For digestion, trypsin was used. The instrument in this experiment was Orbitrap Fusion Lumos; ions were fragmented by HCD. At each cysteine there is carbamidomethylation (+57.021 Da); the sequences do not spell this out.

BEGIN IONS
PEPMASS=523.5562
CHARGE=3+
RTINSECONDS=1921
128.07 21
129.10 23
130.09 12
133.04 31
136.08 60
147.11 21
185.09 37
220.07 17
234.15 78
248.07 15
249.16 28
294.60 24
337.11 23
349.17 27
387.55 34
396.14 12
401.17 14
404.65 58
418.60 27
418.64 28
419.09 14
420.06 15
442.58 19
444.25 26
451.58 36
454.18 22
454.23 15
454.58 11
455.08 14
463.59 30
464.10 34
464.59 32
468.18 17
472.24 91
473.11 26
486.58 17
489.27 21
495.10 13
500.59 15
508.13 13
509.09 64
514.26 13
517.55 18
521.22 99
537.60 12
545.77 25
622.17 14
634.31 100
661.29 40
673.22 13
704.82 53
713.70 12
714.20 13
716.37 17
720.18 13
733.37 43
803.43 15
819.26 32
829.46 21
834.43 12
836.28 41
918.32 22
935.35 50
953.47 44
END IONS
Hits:
* CSCAHGYVLGDDSK (99%)
Mods: only the fixed ones
Elemental formula: C63H97N19O24S2
Theoretical neutral mass: 1567.6395 Da
Precursor mass error: +4.6 ppm
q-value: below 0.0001
Neutral mass: 1567.647 Da
Order not shown by the fragments: C3-A4, G10-D11
Marked peaks: 129.10: y1-H2O | 130.09: y1-NH3 | 133.04: a1 | 136.08: imm Y | 147.11: y1 | 220.07: a2 | 234.15: y2 | 248.07: b2 | 337.11: b6^2 | 349.17: y3 | 401.17: int. LGDD | 418.64: b7^2 | 468.18: b8^2 | 517.55: parent-H2O^3 | 521.22: y5 | 545.77: y10^2 | 634.31: y6 | 661.29: y12^2 | 673.22: b6 | 704.82: y13^2 | 733.37: y7 | 836.28: b7 | 935.35: b8 | 953.47: y9